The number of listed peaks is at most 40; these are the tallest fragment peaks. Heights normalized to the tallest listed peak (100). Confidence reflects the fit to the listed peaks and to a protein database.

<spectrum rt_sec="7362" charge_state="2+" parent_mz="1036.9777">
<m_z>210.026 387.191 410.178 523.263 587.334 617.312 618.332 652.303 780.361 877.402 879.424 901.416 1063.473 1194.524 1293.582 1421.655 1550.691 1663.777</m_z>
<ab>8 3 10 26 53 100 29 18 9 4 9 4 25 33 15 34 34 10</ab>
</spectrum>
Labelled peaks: 618.332 -> y6; 877.402 -> y9 +GSD; 1063.473 -> y11 +GE; 1194.524 -> y12 +M; 1293.582 -> y13 +V; 1421.655 -> y15 +GA; 1550.691 -> y16 +E; 1663.777 -> y17 +L; 410.178 -> b4; 523.263 -> b5 +L; 652.303 -> b6 +E; 780.361 -> b8 +GA; 879.424 -> b9 +V
Top hit: ANSHLEGAVMGEGSDAGPFAR (45%) / ANSHIEGAVMGEGSDAGPFAR (45%)
Measured neutral mass: 2071.941 Da

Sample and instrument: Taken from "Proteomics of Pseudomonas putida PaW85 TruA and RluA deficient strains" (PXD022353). Source organism: Pseudomonas putida KT2440. Cleaved with trypsin. Measured on LTQ Orbitrap XL.